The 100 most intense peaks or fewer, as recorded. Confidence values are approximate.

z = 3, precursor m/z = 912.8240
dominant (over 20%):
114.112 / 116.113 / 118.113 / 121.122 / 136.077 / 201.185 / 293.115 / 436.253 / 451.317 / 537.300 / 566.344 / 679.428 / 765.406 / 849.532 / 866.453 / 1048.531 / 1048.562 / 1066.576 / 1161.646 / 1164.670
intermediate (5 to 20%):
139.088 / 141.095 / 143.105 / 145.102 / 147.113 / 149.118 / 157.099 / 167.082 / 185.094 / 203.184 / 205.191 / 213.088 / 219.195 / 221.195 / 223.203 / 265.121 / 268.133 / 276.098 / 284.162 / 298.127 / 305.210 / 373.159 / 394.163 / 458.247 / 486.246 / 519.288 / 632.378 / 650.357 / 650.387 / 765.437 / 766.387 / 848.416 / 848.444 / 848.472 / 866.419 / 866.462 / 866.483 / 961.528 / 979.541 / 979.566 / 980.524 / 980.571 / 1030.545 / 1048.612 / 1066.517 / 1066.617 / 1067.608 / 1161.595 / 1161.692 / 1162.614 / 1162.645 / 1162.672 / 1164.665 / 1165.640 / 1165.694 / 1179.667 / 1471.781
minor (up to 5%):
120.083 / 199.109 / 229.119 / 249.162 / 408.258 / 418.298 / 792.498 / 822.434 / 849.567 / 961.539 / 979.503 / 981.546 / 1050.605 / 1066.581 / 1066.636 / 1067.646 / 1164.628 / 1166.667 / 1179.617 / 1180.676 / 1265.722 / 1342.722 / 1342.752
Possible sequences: {"(+304.21)-MTLDTLSIYETPSMGLLDK(+304.21)": "99%"}
Molecular formula: C107[13C]14H202N26[15N]2O38S2
Error: -3.1 ppm
Matched intensity: 62%
Bond coverage: 17 of 18
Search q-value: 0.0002
Residues whose order the peaks leave open: G15-L16
Fragment assignments:
ion	m/z
tag reporter	114.112
tag reporter	116.113
tag reporter	118.113
tag reporter	121.122
imm Y	136.077
internal PS-28	157.099
internal PS-18	167.082
internal PS	185.094
internal TP	199.109
internal LD	229.119
internal YE	293.115
intact tag	305.210
internal YET	394.163
a1	408.258
b1	436.253
y1	451.317
b2-18	519.288
b2	537.300
y2	566.344
b3-18	632.378
b3	650.387
y3	679.428
b4	765.406
b5-18	848.444
y5	849.532
b5	866.462
b6-18	961.528
b6	979.541
y6	980.571
b7-18	1048.562
b7	1066.576
y7	1067.608
b8-18	1161.646
b8-18 isotope	1162.645
y8	1164.665
b8	1179.667
b8 isotope	1180.676
y9	1265.722
b9	1342.722
b10	1471.781

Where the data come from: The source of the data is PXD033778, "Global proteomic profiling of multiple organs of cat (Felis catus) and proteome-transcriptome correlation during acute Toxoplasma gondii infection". The sample was obtained from Felis catus. Experimental condition: time: 7 days post-infection. The protease used was trypsin. Acquisition instrument: TripleTOF 5600.